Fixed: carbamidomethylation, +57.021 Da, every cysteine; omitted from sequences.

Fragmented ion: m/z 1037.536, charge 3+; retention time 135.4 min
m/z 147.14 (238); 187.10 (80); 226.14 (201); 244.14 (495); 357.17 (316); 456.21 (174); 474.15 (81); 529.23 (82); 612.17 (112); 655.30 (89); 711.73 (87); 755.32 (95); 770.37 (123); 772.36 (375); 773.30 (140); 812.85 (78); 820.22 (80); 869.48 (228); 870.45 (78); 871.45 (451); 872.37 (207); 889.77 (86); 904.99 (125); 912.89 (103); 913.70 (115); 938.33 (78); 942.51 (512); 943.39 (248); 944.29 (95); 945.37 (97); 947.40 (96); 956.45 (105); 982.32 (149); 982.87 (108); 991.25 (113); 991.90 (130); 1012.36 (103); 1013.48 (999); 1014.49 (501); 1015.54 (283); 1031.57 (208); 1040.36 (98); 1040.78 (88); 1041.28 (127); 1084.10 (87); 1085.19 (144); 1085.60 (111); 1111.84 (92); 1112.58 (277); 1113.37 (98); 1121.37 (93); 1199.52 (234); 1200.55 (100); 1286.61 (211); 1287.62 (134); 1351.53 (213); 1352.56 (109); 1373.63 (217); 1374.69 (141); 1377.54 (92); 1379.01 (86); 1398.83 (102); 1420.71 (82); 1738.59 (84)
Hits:
* GEEPQYIQGHLVSADLSSSVAAVCGVVLPK - 0.99
Modified residues: only the fixed ones
Molecular formula: C136H220N36O45S
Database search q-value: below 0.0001
Protein: Midasin (Mdn1, A2ANY6)
Location: 248-277
Observed mass: 3109.586 Da
Residues whose order the peaks leave open: G1-E2, E3-Q8, G9-V12, S13-D15, C24-V26
Marked peaks: y1+ at 147.14 | b2+ at 187.10 | y2-H2O+ at 226.14 | y2+ at 244.14 | y3+ at 357.17 | y4+ at 456.21 | y7-NH3+ or b14++ at 755.32 | y7+ at 772.36 | y7+ M+1 at 773.30 | b15++ at 812.85 | b16++ at 869.48 | y8+ at 871.45 | y8+ M+1 at 872.37 | b17++ at 912.89 | y9+ at 942.51 | y9+ M+1 at 943.39 | b8+ at 945.37 | b18-H2O++ at 947.40 | b18++ at 956.45 | y10+ at 1013.48 | y10+ M+1 at 1014.49 | precursor-H2O+++ at 1031.57 | b21++ at 1085.19 | y11+ at 1112.58 | b10-H2O+ at 1121.37 | y12+ at 1199.52 | y12+ M+1 at 1200.55 | y13+ at 1286.61 | y13+ M+1 at 1287.62 | b12+ at 1351.53 | b12+ M+1 at 1352.56 | y14+ at 1373.63 | y14+ M+1 at 1374.69 | b27++ at 1377.54 | b13-H2O+ at 1420.71

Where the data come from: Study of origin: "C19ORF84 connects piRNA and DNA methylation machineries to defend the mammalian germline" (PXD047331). The sample was sourced from Mus musculus. HA immunoprecipitation, on-bead/in-solution tryptic digestion, StageTip cleanup; 50 cm EASY-Spray C18, 190 min gradient on Ultimate 3000 coupled to Orbitrap Fusion Lumos, HCD with ion trap MS2. Cleaved with trypsin. Spectra from Orbitrap Fusion Lumos, fragmentation method HCD. Fragment masses are of low resolution, good to about 0.5 m/z.